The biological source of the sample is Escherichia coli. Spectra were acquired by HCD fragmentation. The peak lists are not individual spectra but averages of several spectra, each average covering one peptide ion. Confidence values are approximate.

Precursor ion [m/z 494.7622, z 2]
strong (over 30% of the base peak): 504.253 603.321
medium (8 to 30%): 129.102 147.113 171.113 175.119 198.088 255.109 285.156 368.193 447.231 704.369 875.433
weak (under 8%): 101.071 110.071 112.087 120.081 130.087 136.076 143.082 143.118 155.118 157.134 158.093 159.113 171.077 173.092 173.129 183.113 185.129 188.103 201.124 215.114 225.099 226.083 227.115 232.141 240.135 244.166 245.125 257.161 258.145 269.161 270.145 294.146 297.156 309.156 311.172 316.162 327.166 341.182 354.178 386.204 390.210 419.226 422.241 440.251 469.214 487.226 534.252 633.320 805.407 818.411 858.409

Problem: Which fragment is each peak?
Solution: imm. R-17 at 112.087 | a2 at 143.118 | y1-17 at 158.093 | b2 at 171.113 | internal TV-28 at 173.129 | y1 at 175.119 | internal TV-18 at 183.113 | internal TV at 201.124 | y2-17 at 215.114 | y2 at 232.141 | internal TVG-18 at 240.135 | a3 at 257.161 | internal TVG at 258.145 | b3 at 285.156 | y3-17 at 316.162 | b4-18 at 368.193 | b4 at 386.204 | y4 at 390.210 | y5 at 447.231 | y6-17 at 487.226 | y6 at 504.253 | y7 at 603.321 | y8 at 704.369 | y9 at 818.411 | y10-17 at 858.409 | y10 at 875.433

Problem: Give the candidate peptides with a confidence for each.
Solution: LGNTVGGGTGR, probability 0.99

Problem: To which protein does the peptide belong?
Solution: Outer membrane lipoprotein SlyB (slyB, P0A905), residues 74 to 84.